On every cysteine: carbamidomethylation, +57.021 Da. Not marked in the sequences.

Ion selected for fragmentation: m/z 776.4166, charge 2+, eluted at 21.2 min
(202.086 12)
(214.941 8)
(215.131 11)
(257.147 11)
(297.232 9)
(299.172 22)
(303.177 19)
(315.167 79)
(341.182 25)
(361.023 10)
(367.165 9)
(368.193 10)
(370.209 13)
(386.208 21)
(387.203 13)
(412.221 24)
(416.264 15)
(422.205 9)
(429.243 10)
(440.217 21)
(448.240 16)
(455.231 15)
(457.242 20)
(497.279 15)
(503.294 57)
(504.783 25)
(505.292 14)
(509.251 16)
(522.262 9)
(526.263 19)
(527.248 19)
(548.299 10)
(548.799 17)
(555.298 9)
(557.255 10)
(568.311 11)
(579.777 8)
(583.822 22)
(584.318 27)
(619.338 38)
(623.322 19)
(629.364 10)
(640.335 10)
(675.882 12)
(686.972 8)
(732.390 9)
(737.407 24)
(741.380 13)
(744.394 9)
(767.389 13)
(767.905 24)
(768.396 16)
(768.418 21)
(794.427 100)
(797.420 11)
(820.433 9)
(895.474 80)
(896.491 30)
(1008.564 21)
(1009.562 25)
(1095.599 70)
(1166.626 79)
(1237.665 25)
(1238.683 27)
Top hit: SNLAASLTGPHSIAGR (99%)
Modifications: none; Molecular formula: C65H110N22O22; Monoisotopic mass: 1550.8165 Da; Matched intensity: 70%; Bond coverage: 11 of 15; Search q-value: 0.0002; Organism: Ovis aries
Identified fragments:
(202.086 12) (b2)
(214.941 8) (?)
(215.131 11) (?)
(257.147 11) (?)
(297.232 9) (?)
(299.172 22) (NLA internal)
(303.177 19) (y3)
(315.167 79) (b3)
(341.182 25) (?)
(361.023 10) (?)
(367.165 9) (?)
(368.193 10) (b4-H2O)
(370.209 13) (NLAA internal)
(386.208 21) (b4)
(387.203 13) (?)
(412.221 24) (?)
(416.264 15) (y4)
(422.205 9) (?)
(429.243 10) (?)
(440.217 21) (b5-NH3)
(448.240 16) (y9^2)
(455.231 15) (?)
(457.242 20) (b5)
(497.279 15) (?)
(503.294 57) (y5)
(504.783 25) (y10^2)
(505.292 14) (?)
(509.251 16) (?)
(522.262 9) (?)
(526.263 19) (b6-H2O)
(527.248 19) (b6-NH3)
(548.299 10) (y11^2)
(548.799 17) (?)
(555.298 9) (?)
(557.255 10) (?)
(568.311 11) (?)
(579.777 8) (?)
(583.822 22) (y12^2)
(584.318 27) (y12^2 isotope)
(619.338 38) (y13^2)
(623.322 19) (y6-NH3)
(629.364 10) (?)
(640.335 10) (b7-NH3)
(675.882 12) (y14^2)
(686.972 8) (?)
(732.390 9) (?)
(737.407 24) (y7)
(741.380 13) (b8-NH3)
(744.394 9) (?)
(767.389 13) (?)
(767.905 24) (p-NH3^2)
(768.396 16) (?)
(768.418 21) (?)
(794.427 100) (y8)
(797.420 11) (b9-H2O)
(820.433 9) (?)
(895.474 80) (y9)
(896.491 30) (?)
(1008.564 21) (y10)
(1009.562 25) (y10 isotope)
(1095.599 70) (y11)
(1166.626 79) (y12)
(1237.665 25) (y13)
(1238.683 27) (?)

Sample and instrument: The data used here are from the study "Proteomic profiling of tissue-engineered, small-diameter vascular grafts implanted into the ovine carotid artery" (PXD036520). Source species: Ovis aries. The protease used was trypsin. The experiment used timsTOF Pro as its mass spectrometer.